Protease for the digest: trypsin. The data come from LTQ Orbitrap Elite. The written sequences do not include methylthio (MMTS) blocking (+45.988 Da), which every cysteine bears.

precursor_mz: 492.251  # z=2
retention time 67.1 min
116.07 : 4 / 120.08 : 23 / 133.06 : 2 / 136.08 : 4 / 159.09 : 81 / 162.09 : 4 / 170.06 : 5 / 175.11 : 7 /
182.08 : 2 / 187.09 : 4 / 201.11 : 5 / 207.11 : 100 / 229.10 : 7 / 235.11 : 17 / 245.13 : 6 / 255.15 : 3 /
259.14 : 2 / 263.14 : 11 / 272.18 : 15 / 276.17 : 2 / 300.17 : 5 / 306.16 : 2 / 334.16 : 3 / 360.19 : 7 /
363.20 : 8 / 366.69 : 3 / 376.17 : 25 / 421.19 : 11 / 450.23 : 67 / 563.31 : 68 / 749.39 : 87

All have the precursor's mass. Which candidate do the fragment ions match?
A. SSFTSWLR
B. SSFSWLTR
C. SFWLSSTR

C; SFWLSSTR.

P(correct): 0.99
Annotated peaks: a2 (207.11), y6 (749.39), imm(W) (159.09), y5 (563.31), y4 (450.23), imm(F) (120.08), b2 (235.11), internal WL-CO (272.18), b3 (421.19), y3 (363.20), internal WL (300.17), internal FW (334.16), y6-NH3++ (366.69), internal FW-CO (306.16), y2 (276.17), y2-NH3 (259.14)